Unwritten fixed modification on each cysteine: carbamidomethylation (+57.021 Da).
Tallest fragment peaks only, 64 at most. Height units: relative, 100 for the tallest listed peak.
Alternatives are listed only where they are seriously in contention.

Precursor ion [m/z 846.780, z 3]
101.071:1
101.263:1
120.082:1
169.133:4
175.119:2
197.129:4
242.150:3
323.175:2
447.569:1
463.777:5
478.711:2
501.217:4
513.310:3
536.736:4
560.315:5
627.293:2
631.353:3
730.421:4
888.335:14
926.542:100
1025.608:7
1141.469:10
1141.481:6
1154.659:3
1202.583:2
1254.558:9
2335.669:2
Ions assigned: 175.12 y1; 560.32 y5; 631.35 y6; 730.42 y7; 926.54 y9; 463.78 y9^2; 1025.61 y10; 513.31 y10^2; 888.34 b8; 1141.48 b11-H2O; 1254.56 b12-H2O; 242.15 a3; 169.13 VP-CO internal; 197.13 VP internal; 101.07 Imm-Q
Matches:
  TPAQDMDEIASLLQVPVVAGTINR, probability 90%
Molecular formula: C109H184N30O37S
Monoisotopic mass: 2537.3159 Da
Explained intensity: 84%
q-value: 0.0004
Taxon: Trypanosoma brucei

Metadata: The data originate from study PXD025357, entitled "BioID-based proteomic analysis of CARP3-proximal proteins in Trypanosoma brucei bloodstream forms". Sampled organism(s): Trypanosoma brucei. Recorded for this sample: material: cells; time: bloodstream form. The sample was digested using trypsin. Instrument: Q Exactive. The peak lists were processed by MaxQuant, which moves fragments of known charge to their 1+ m/z.